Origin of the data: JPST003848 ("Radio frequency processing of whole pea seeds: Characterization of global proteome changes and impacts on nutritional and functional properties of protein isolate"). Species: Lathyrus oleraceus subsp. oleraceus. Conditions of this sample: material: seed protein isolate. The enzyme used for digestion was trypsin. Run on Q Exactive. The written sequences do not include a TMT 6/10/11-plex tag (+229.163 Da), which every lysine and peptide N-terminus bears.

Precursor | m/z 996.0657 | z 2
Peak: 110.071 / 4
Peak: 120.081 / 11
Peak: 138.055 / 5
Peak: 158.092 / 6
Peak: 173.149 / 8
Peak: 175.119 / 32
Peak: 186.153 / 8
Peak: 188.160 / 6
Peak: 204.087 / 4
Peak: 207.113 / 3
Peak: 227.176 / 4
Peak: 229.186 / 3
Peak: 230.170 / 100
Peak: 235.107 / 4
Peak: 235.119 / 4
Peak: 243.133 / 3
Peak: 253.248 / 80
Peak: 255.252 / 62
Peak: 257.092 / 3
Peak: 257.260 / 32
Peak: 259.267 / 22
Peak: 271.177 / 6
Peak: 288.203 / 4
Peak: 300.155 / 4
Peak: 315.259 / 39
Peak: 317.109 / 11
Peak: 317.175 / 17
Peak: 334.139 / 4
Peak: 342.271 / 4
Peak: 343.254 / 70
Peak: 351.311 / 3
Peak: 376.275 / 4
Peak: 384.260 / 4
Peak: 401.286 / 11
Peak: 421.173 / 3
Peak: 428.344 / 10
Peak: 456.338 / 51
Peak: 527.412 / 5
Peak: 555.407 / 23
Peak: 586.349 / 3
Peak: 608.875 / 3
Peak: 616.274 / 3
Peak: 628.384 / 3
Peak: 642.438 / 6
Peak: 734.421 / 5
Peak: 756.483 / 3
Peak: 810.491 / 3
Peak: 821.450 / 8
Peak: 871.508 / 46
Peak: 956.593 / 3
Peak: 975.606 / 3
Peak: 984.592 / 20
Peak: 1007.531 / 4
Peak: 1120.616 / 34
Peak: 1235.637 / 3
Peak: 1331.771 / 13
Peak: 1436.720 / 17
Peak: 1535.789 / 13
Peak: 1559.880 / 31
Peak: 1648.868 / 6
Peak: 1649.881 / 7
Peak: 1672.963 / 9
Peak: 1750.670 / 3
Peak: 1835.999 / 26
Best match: LLVSNDLWSFGELLR [0.99]
Mods: only the fixed ones; Molecular formula: C90[13C]4H148N21[15N]O25; Calculated monoisotopic mass: 1990.1091 Da; Backbone bonds with an ion: 12 of 14; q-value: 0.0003; Precursor neutral mass: 1990.117 Da; Stretches of unproven order: F10-E12
Assignments:
Peak: 110.071 / 4 [n/a]
Peak: 120.081 / 11 [imm F]
Peak: 138.055 / 5 [n/a]
Peak: 158.092 / 6 [y1-NH3]
Peak: 173.149 / 8 [n/a]
Peak: 175.119 / 32 [y1]
Peak: 186.153 / 8 [n/a]
Peak: 188.160 / 6 [n/a]
Peak: 204.087 / 4 [n/a]
Peak: 207.113 / 3 [SF-CO internal]
Peak: 227.176 / 4 [LL internal]
Peak: 229.186 / 3 [n/a]
Peak: 230.170 / 100 [tag ion]
Peak: 235.107 / 4 [SF internal]
Peak: 235.119 / 4 [n/a]
Peak: 243.133 / 3 [EL internal]
Peak: 253.248 / 80 [n/a]
Peak: 255.252 / 62 [n/a]
Peak: 257.092 / 3 [n/a]
Peak: 257.260 / 32 [n/a]
Peak: 259.267 / 22 [n/a]
Peak: 271.177 / 6 [y2-NH3]
Peak: 288.203 / 4 [y2]
Peak: 300.155 / 4 [GEL internal]
Peak: 315.259 / 39 [a1]
Peak: 317.109 / 11 [SND internal]
Peak: 317.175 / 17 [n/a]
Peak: 334.139 / 4 [FGE internal]
Peak: 342.271 / 4 [n/a]
Peak: 343.254 / 70 [b1]
Peak: 351.311 / 3 [n/a]
Peak: 376.275 / 4 [n/a]
Peak: 384.260 / 4 [y3-NH3]
Peak: 401.286 / 11 [y3]
Peak: 421.173 / 3 [SFGE internal]
Peak: 428.344 / 10 [a2]
Peak: 456.338 / 51 [b2]
Peak: 527.412 / 5 [a3]
Peak: 555.407 / 23 [b3]
Peak: 586.349 / 3 [n/a]
Peak: 608.875 / 3 [n/a]
Peak: 616.274 / 3 [n/a]
Peak: 628.384 / 3 [n/a]
Peak: 642.438 / 6 [b4]
Peak: 734.421 / 5 [y6]
Peak: 756.483 / 3 [b5]
Peak: 810.491 / 3 [n/a]
Peak: 821.450 / 8 [y7]
Peak: 871.508 / 46 [b6]
Peak: 956.593 / 3 [a7]
Peak: 975.606 / 3 [n/a]
Peak: 984.592 / 20 [b7]
Peak: 1007.531 / 4 [y8]
Peak: 1120.616 / 34 [y9]
Peak: 1235.637 / 3 [y10]
Peak: 1331.771 / 13 [n/a]
Peak: 1436.720 / 17 [y12]
Peak: 1535.789 / 13 [y13]
Peak: 1559.880 / 31 [n/a]
Peak: 1648.868 / 6 [y14]
Peak: 1649.881 / 7 [y14 13C]
Peak: 1672.963 / 9 [n/a]
Peak: 1750.670 / 3 [n/a]
Peak: 1835.999 / 26 [n/a]